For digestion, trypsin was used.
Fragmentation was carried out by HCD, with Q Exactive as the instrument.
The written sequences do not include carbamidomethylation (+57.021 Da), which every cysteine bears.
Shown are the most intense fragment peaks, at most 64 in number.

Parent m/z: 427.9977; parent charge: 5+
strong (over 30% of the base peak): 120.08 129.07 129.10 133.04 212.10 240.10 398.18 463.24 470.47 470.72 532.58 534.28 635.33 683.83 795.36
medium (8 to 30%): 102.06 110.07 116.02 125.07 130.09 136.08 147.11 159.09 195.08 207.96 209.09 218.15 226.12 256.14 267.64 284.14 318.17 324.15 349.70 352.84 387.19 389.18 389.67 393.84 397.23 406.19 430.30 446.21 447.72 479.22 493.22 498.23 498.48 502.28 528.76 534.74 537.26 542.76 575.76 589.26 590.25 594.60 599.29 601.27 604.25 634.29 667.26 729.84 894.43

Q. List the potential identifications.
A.
  EQPWHKECFVCTACRK | 99%

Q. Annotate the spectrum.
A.
y6^2: 398.18
y1-H2O: 129.10
y4: 534.28
y6: 795.36
b2-H2O: 240.10
Imm-F: 120.08
y3: 463.24
y5: 635.33
Imm-C(cam): 133.04
y12^3: 532.58
y1: 147.11
y13^3: 594.60
internal-PW: 284.14
Imm-H: 110.07
y7^2: 447.72
y5^2: 318.17
Imm-W: 159.09
y11^2: 729.84
internal-PW-CO: 256.14
a1: 102.06
y4^2: 267.64
y6-NH3^2: 389.67
internal-WH: 324.15
y1-NH3: 130.09
internal-QP: 226.12
y6-H2O^2: 389.18
y3-NH3: 446.21
parent^4: 534.74
y7: 894.43
y9^2: 601.27

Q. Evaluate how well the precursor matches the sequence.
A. Calculated m/z: 427.9973; error: +1.0 ppm.